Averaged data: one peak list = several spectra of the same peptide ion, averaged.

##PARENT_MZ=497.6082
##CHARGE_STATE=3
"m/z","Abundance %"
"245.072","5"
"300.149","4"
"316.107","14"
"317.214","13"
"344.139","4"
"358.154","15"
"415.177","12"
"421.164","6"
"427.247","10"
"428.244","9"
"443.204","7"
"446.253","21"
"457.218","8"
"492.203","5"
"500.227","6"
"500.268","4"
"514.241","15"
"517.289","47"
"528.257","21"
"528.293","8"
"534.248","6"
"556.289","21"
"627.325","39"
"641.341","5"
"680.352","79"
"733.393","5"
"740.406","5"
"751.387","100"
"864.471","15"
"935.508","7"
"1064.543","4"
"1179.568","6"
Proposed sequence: VVIDEAIAYAEGLK - 99%
Modifications: none | Backbone bonds with an ion: 9 of 13
Interpreted peaks:
245.07 internal-DE
300.15 internal-EGL
316.11 internal-DEA
317.21 y3
358.15 internal-IDE
421.16 internal-YAEG
427.25 b4
428.24 y4-H2O
446.25 y4
457.22 internal-VIDE
500.27 y5-NH3
517.29 y5
528.29 a5
556.29 b5
627.33 b6
680.35 y6
740.41 b7
751.39 y7
864.47 y8
935.51 y9
1064.54 y10
1179.57 y11

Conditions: Taxon: Zea mays. Dissociation method: CID.